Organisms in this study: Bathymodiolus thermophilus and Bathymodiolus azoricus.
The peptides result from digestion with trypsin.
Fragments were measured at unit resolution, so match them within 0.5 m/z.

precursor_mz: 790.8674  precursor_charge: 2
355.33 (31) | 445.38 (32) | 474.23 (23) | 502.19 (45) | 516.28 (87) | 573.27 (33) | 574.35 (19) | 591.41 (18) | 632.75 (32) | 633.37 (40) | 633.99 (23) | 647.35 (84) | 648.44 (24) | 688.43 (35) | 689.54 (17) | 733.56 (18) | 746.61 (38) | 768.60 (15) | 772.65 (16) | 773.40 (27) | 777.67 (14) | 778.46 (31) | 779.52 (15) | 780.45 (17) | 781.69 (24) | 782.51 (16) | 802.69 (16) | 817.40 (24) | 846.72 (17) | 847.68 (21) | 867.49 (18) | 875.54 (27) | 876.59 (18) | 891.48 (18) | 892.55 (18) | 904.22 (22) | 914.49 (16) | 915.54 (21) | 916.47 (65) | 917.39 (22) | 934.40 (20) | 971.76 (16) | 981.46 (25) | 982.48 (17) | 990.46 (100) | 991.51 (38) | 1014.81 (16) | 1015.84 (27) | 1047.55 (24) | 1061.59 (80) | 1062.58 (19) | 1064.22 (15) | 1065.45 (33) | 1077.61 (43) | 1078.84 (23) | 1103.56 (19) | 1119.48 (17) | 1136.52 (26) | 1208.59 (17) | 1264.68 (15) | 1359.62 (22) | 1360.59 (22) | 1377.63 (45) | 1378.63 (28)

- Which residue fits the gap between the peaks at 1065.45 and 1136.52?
  The observed gap, 71.07, agrees with the residue mass of alanine (A), 71.04.

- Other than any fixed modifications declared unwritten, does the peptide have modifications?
  No reportable modification.

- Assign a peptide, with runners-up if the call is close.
  EENFADEVMAQIKG
Reliability: 99%

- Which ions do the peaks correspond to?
  - y4, 445.38
- b4-18, 502.19
- y5, 516.28
- b5-18, 573.27
- b5, 591.41
- y6, 647.35
- y6 M+1, 648.44
- y7, 746.61
- b7-18, 817.40
- y8, 875.54
- y8 M+1, 876.59
- b8, 934.40
- y9, 990.46
- y9 M+1, 991.51
- y10, 1061.59
- y10 M+1, 1062.58
- b9, 1065.45
- b10-17, 1119.48
- b10, 1136.52
- y11, 1208.59
- b11, 1264.68
- b12-18, 1359.62
- b12, 1377.63
- b12 M+1, 1378.63

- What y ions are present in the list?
  y4, y5, y6, y7, y8, y9, y10 and y11.

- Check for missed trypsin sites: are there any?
  1 skipped, after K13.

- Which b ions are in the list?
  b5, b8, b9, b10, b11 and b12.